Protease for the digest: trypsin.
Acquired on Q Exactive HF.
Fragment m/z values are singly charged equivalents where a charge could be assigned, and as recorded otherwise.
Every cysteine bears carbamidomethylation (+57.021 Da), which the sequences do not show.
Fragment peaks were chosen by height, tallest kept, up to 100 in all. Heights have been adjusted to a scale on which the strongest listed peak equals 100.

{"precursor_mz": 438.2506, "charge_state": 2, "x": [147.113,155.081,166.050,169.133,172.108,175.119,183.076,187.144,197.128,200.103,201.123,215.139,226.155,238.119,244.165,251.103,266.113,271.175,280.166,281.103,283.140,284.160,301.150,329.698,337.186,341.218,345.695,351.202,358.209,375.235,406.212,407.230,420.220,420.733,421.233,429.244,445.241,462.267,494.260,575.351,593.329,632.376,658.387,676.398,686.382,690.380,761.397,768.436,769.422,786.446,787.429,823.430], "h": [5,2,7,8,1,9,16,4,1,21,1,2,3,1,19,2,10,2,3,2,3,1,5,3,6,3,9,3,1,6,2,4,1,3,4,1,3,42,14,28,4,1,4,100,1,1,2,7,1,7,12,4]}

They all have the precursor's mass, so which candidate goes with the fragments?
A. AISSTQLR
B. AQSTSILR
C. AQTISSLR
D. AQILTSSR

Answer: C
b and y ions that find a matching peak: 1 for A, 3 for B, 7 for C and 3 for D.

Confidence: 0.99
Peak assignments:
a2: 172.11
y1: 175.12
b2-17: 183.08
TI-28 internal: 187.14
TI-18 internal: 197.13
b2: 200.10
IS internal: 201.12
TI internal: 215.14
y2-17: 271.18
b3-18: 283.14
b3: 301.15
y6-18^2: 329.70
y3-17: 358.21
y3: 375.24
precursor-18^2: 429.24
y4-17: 445.24
y4: 462.27
y5: 575.35
y6-18: 658.39
y6: 676.40
y7-18: 786.45
y7-17: 787.43